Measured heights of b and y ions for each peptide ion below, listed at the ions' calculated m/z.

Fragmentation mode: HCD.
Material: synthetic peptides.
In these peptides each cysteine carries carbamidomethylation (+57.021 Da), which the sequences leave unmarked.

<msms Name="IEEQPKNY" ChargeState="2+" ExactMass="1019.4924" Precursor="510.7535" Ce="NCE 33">
<mz_values>182.081 243.134 296.124 372.177 424.219 521.272 649.330 778.373 839.426 907.416</mz_values>
<intensity_values>21 57 8 11 11 100 5 21 4 23</intensity_values>
<ann>"y1" "b2" "y2" "b3" "y3" "y4" "y5" "y6" "b7" "y7"</ann>
</msms>

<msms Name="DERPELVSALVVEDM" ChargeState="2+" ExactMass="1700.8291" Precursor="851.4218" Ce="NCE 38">
<mz_values>150.058 245.077 265.085 394.128 401.178 420.217 463.733 499.251 555.793 627.273 740.357 839.426 926.458 997.495 1110.579 1209.647 1308.716 1437.758</mz_values>
<intensity_values>40 18 32 6 14 10 15 8 9 12 24 18 14 99 100 53 9 5</intensity_values>
<ann>"y1" "b2" "y2" "y3" "b3" "b7^2+" "b8^2+" "b9^2+" "b10^2+" "b5" "b6" "b7" "b8" "b9" "b10" "b11" "b12" "b13"</ann>
</msms>

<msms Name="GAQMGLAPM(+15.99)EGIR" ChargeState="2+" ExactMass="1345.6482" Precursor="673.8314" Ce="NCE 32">
<mz_values>129.066 175.119 257.124 288.203 345.224 359.681 388.165 395.200 445.186 474.267 558.270 621.302 629.308 718.355 789.392 902.476 959.498 1090.538</mz_values>
<intensity_values>25 11 66 2 11 8 7 3 8 4 8 2 7 100 66 22 70 31</intensity_values>
<ann>"b2" "y1" "b3" "y2" "y3" "y6^2+" "b4" "y7^2+" "b5" "y4" "b6" "y5" "b7" "y6" "y7" "y8" "y9" "y10"</ann>
</msms>

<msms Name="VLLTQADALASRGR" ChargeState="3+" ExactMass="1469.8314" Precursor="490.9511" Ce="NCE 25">
<mz_values>213.160 326.244 365.720 423.233 458.752 522.781 573.305 629.847 686.389</mz_values>
<intensity_values>18 2 4 1 5 13 45 100 14</intensity_values>
<ann>"b2" "b3" "y7^2+" "y8^2+" "y9^2+" "y10^2+" "y11^2+" "y12^2+" "y13^2+"</ann>
</msms>

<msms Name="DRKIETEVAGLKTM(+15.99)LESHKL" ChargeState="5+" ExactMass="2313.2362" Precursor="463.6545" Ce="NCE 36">
<mz_values>132.102 199.132 242.648 257.161 260.197 272.135 321.682 367.196 368.202 372.206 397.256 400.230 405.897 436.727 437.229 481.272 481.606 484.288 486.261 487.752 513.314 521.780 524.620 530.284 550.291 551.800 606.833 608.342 613.330 636.853 642.357 672.371 726.414 743.405 872.447 873.450 1099.574</mz_values>
<intensity_values>36 6 23 11 68 13 13 4 2 23 23 17 4 100 47 21 17 49 74 11 9 15 6 15 11 21 15 9 23 32 26 19 9 6 11 11 4</intensity_values>
<ann>"y1" "y3^2+" "y4^2+" "b4^2+" "y2" "b2" "b5^2+" "b10^3+" "y9^3+" "b6^2+" "y3" "b3" "y10^3+" "b7^2+" "y7^2+" "b13^3+" "y13^3+" "y4" "b8^2+" "y8^2+" "b4" "b9^2+" "y14^3+" "b14^3+" "b10^2+" "y9^2+" "b11^2+" "y10^2+" "y5" "y11^2+" "b5" "y12^2+" "y6" "b6" "b7" "y7" "b10"</ann>
</msms>

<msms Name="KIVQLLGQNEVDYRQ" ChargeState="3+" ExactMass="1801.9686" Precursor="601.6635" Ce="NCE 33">
<mz_values>147.076 235.160 242.186 291.138 291.702 303.178 340.672 341.255 348.244 376.755 440.784 466.241 469.313 497.806 562.327 581.268 582.397 680.336 695.481 752.503 809.379 828.957 880.561 923.422 994.604 1108.502 1123.647</mz_values>
<intensity_values>40 2 7 1 1 12 2 14 4 2 1 100 15 5 10 100 38 57 25 8 14 2 10 16 5 5 4</intensity_values>
<ann>"y1" "b4^2+" "b2" "y4^2+" "b5^2+" "y2" "y5^2+" "b3" "b6^2+" "b7^2+" "b8^2+" "y3" "b4" "b9^2+" "b10^2+" "y4" "b5" "y5" "b6" "b7" "y6" "b14^2+" "b8" "y7" "b9" "y9" "b10"</ann>
</msms>

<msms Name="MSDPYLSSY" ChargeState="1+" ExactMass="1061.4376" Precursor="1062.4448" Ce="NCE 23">
<mz_values>269.113 334.107 431.159 469.229 594.223 632.293 707.307 729.345 794.339 844.372 881.371</mz_values>
<intensity_values>1 3 3 3 27 1 100 55 57 10 25</intensity_values>
<ann>"y2" "b3" "b4" "y4" "b5" "y5" "b6" "y6" "b7" "y7" "b8"</ann>
</msms>

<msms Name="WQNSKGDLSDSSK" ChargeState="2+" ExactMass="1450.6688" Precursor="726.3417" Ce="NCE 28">
<mz_values>147.113 234.145 315.145 321.177 429.188 516.220 523.236 569.273 633.302 636.320 808.368 816.363 936.463 1023.495 1131.506 1137.538</mz_values>
<intensity_values>11 13 56 41 9 10 12 32 28 28 63 15 14 20 21 100</intensity_values>
<ann>"y1" "y2" "b2" "y3" "b3" "b4" "y5" "y11^2+" "y12^2+" "y6" "y8" "b7" "y9" "y10" "b10" "y11"</ann>
</msms>

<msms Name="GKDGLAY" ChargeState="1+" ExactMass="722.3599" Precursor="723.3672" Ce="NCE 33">
<mz_values>182.081 186.124 253.118 301.151 358.172 471.256 542.293</mz_values>
<intensity_values>10 60 37 80 40 100 96</intensity_values>
<ann>"y1" "b2" "y2" "b3" "b4" "b5" "b6"</ann>
</msms>

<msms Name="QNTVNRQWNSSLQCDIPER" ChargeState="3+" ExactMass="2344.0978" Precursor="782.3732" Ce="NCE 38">
<mz_values>175.119 243.109 304.162 344.156 401.214 514.298 629.325 713.369 789.356 841.427 917.415 951.947 1001.482 1021.479 1030.499 1052.005 1109.027 1117.531 1204.563 1318.606</mz_values>
<intensity_values>47 8 3 3 74 100 21 3 48 5 48 11 13 4 20 17 4 16 16 9</intensity_values>
<ann>"y1" "b2" "y2" "b3" "y3" "y4" "y5" "b6" "y6" "b7" "y7" "y15^2+" "y16^2+" "b17^2+" "y8" "y17^2+" "y18^2+" "y9" "y10" "y11"</ann>
</msms>

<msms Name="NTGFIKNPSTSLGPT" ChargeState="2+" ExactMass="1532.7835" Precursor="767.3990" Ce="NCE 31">
<mz_values>120.066 216.098 217.118 273.119 274.140 387.224 420.188 474.256 533.272 574.291 575.304 661.367 710.378 759.388 775.410 873.431 959.495 1001.526 1060.542 1114.610 1147.574 1260.658 1261.679 1317.680 1318.700</mz_values>
<intensity_values>2 20 100 9 44 5 15 3 7 1 2 4 2 9 15 3 3 8 2 5 6 10 6 11 9</intensity_values>
<ann>"y1" "b2" "y2" "b3" "y3" "y4" "b4" "y5" "b5" "b11^2+" "y6" "b6" "y14^2+" "y8" "b7" "y9" "b9" "y10" "b10" "y11" "b11" "b12" "y12" "b13" "y13"</ann>
</msms>

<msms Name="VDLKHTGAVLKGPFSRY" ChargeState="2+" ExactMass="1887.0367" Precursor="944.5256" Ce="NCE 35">
<mz_values>215.103 328.187 338.182 425.214 593.341 648.359 669.336 694.388 716.888 726.357 780.936 822.447 837.478 854.452 921.515 967.536 1034.599 1066.604 1137.641 1194.663 1295.711 1432.770</mz_values>
<intensity_values>25 12 5 6 7 5 13 14 46 49 12 10 24 39 9 35 5 28 20 93 100 66</intensity_values>
<ann>"b2" "b3" "y2" "y3" "b5" "y12^2+" "y5" "b6" "y13^2+" "y6" "y14^2+" "b8" "y15^2+" "y7" "b9" "y8" "b10" "y9" "y10" "y11" "y12" "y13"</ann>
</msms>

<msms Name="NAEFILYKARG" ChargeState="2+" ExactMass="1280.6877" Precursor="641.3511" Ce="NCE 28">
<mz_values>186.087 232.140 303.178 315.130 354.214 410.756 431.272 462.198 484.290 548.811 575.282 584.330 594.336 603.835 688.366 707.420 820.504 851.430 967.572 1050.562 1096.615</mz_values>
<intensity_values>72 6 17 67 2 6 25 46 28 50 22 30 68 12 8 100 66 2 76 1 37</intensity_values>
<ann>"b2" "y2" "y3" "b3" "y6^2+" "y7^2+" "y4" "b4" "y8^2+" "y9^2+" "b5" "y10^2+" "y5" "b10^2+" "b6" "y6" "y7" "b7" "y8" "b9" "y9"</ann>
</msms>

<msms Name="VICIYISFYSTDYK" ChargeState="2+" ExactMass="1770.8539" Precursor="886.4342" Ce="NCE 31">
<mz_values>147.113 213.160 310.176 373.190 486.274 526.251 613.283 649.338 776.346 923.415 1010.447 1123.531 1286.594 1399.678 1559.709</mz_values>
<intensity_values>10 33 25 100 10 9 44 11 27 31 99 52 81 26 19</intensity_values>
<ann>"y1" "b2" "y2" "b3" "b4" "y4" "y5" "b5" "y6" "y7" "y8" "y9" "y10" "y11" "y12"</ann>
</msms>